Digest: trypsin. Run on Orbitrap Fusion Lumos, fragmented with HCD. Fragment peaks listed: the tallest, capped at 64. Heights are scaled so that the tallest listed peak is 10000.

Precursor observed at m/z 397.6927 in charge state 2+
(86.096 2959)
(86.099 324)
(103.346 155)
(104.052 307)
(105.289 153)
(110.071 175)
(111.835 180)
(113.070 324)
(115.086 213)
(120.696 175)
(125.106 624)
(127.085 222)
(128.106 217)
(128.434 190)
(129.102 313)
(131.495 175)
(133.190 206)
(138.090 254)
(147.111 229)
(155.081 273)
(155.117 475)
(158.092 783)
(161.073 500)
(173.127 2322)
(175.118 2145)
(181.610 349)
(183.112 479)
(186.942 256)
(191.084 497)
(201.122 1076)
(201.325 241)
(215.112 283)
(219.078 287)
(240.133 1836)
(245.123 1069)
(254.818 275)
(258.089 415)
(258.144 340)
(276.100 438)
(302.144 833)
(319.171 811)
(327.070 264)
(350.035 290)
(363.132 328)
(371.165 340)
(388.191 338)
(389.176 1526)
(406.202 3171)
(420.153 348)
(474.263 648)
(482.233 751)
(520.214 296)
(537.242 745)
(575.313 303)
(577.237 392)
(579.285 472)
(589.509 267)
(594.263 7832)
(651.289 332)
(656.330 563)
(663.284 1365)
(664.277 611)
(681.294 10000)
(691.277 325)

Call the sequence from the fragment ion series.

The precursor sits at m/z 397.6927 with charge 2+, so the neutral mass is 793.371 Da.

Reading the y ions from the C-terminus, with water plus a proton (19.018) as the start:
y1 175.118: +156.100 = R
y3 319.171: +144.053 = a gap consistent with G + S
y4 406.202: +87.031 = S
y5 537.242: +131.040 = M
y6 594.263: +57.021 = G
y7 681.294: +87.031 = S
The last y ion falls 113.08 short of MH+, which corresponds to L/I

Reading the b ions from the N-terminus, with a proton (1.007) as the start:
b2 201.122: +200.115 = a gap consistent with L/I + S, or T + V
b3 258.144: +57.022 = G

Reading, N- to C-terminus: LSGMS<144.053>R (unresolved stretches are given as masses). L stands for leucine or isoleucine, which have the same mass.

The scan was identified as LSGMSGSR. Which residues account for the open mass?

The gap of 144.053 is GS, calculated 144.053.
Calculated mass 793.375 Da; observed 793.371 Da.

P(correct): 99%
Peak annotations: immonium L/I = 86.096 | immonium M = 104.052 | y1-NH3 = 158.092 | a2 = 173.127 | y1 = 175.118 | b2-H2O = 183.112 | internal MS-CO = 191.084 | b2 = 201.122 | internal MS = 219.078 | b3-H2O = 240.133 | y2-NH3 = 245.123 | internal SGM-H2O = 258.089 | b3 = 258.144 | internal SGM = 276.100 | y3-NH3 = 302.144 | y3 = 319.171 | internal SGMS = 363.132 | y4-H2O = 388.191 | parent-NH3^2 = 389.176 | y4 = 406.202 | y5-NH3 = 520.214 | y5 = 537.242 | y6-NH3 = 577.237 | y6 = 594.263 | y7-H2O = 663.284 | y7 = 681.294